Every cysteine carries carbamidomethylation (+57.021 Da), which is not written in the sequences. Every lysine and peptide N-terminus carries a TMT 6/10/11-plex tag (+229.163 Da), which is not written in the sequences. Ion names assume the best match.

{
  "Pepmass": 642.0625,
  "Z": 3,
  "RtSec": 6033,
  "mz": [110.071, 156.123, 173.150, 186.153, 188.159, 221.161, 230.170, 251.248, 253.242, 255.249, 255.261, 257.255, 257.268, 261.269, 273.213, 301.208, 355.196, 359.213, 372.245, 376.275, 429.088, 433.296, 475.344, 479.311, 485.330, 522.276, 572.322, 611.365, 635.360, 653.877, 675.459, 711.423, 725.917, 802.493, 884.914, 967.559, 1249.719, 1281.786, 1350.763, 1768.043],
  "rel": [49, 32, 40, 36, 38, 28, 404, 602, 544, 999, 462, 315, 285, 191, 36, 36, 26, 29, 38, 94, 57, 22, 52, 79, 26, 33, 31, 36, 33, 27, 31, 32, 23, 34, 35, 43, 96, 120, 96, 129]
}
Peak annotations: 230.170 (intact tag); 273.213 (a_1); 301.208 (b_1); 372.245 (b_2); 376.275 (y_1); 475.344 (y_2); 479.311 (b_5++); 485.330 (b_3); 675.459 (y_4); 711.423 (y_8-H2O++); 967.559 (y_6); 1249.719 (b_7); 1350.763 (b_8)
Suggested sequence: AALKDYETVVK
ID confidence: fairly high, 90%
Modifications: only the fixed ones
Elemental formula: C80[13C]12H153N16[15N]3O24
Monoisotopic mass: 1923.1649 Da
Bond coverage: 8 of 10
Residues the ladder does not order: K4-D5, Y6-E7

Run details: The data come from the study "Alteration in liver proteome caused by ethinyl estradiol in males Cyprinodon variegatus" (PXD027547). The sample was taken from Cyprinodon variegatus. The sample: run type: fraction series; material: liver; sex: male; TMT mix: 5 ethinyl estradiol 100 ng/L pools and 5 solvent control (DMSO) pools; time: 7 days exposure. Proteolytic enzyme: trypsin. The mass spectrometer was LTQ Orbitrap Elite.